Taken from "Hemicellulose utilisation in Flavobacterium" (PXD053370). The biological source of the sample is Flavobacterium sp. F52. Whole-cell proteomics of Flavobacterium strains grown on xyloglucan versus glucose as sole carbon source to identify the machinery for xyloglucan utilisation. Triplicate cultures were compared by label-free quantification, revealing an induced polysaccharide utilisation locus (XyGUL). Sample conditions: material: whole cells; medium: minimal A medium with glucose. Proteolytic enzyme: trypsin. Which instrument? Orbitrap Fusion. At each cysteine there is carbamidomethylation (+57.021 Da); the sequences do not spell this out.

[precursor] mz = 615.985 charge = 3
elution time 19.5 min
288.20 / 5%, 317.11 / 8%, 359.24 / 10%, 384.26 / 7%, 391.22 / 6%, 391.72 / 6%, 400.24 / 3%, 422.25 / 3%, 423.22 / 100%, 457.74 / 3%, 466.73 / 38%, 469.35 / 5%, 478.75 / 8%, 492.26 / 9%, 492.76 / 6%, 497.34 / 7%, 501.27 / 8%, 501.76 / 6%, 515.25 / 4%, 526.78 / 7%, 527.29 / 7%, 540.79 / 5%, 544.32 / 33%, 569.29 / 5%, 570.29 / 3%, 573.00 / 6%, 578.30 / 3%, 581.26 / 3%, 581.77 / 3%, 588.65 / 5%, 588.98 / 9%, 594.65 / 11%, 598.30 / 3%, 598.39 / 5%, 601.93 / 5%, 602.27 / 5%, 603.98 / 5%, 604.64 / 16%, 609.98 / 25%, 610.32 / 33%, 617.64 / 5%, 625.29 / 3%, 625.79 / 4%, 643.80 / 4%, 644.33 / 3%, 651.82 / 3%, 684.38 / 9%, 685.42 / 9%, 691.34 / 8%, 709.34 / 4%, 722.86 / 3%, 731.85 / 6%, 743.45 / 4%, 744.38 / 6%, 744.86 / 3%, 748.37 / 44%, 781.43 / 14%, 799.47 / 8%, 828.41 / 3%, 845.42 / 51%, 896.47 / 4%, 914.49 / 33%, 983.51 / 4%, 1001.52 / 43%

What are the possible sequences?
KVGVLTSGGDSPGM[+15.9949]NAAIR (0.99)

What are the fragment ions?
y2 = 288.20, y3 = 359.24, y5 = 544.32, y6 = 691.34, y7 = 748.37, y8 = 845.42, y8(2+) = 423.22, y9(2+) = 466.73, y12(2+) = 581.26, y15(2+) = 731.85, b4 = 384.26, b5 = 497.34, b6 = 598.39, b7 = 685.42, b9 = 799.47, b9(2+) = 400.24, b10 = 914.49, b10(2+) = 457.74, b11 = 1001.52, b11(2+) = 501.27, b13(2+) = 578.30, b14(2+) = 651.82, y5-NH3 = 527.29, y7-CH4SO = 684.38, y8-CH4SO = 781.43, y8-NH3 = 828.41, y8-CH4SO(2+) = 391.22, y10-H2O(2+) = 515.25, b9-NH3(2+) = 391.72, b10-H2O = 896.47, b11-H2O = 983.51, b11-H2O(2+) = 492.26, b12-H2O(2+) = 540.79, b13-H2O(2+) = 569.29, a5 = 469.35, p-CH4SO(3+) = 594.65, p-H2O(3+) = 609.98, p-NH3(3+) = 610.32, int SGGD = 317.11, y12(2+) isotope = 581.77

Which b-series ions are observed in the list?
b4, b5, b6, b7, b9, b10, b11, b13 and b14.